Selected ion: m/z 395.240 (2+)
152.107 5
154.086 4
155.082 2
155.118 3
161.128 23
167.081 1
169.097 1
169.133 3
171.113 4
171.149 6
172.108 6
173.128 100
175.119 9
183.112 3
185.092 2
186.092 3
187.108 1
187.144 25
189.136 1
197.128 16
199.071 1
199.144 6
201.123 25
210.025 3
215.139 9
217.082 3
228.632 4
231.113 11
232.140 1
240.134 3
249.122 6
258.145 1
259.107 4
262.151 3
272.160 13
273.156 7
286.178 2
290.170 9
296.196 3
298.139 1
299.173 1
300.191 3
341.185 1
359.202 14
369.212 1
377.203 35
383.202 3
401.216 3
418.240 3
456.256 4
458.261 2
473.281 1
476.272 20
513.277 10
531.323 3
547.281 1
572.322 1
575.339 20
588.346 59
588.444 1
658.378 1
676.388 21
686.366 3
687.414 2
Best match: ITVVSEK[Methyl], uncertain; ITVVSE[Methyl]K, outside chance
Source protein: Ribosomal protein eL22-like 1 (Rpl22l1, Q9D7S7); Location: 64-70; Taxon: Mus musculus; Precursor neutral mass: 788.465 Da
Peak labels under the best match: 161.128 (y1), 187.144 (a2), 197.128 (b2-H2O), 215.139 (b2), 272.160 (y2-H2O), 286.178 (int(VVS)), 290.170 (y2), 296.196 (b3-H2O), 300.191 (int(TVV)), 377.203 (y3), 458.261 (y4-H2O), 476.272 (y4), 575.339 (y5), 658.378 (y6-H2O), 676.388 (y6)

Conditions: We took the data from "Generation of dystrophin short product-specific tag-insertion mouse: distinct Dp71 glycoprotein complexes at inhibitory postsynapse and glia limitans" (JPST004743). The sample derives from Mus musculus. For digestion, trypsin was used. Acquired on Q Exactive with HCD.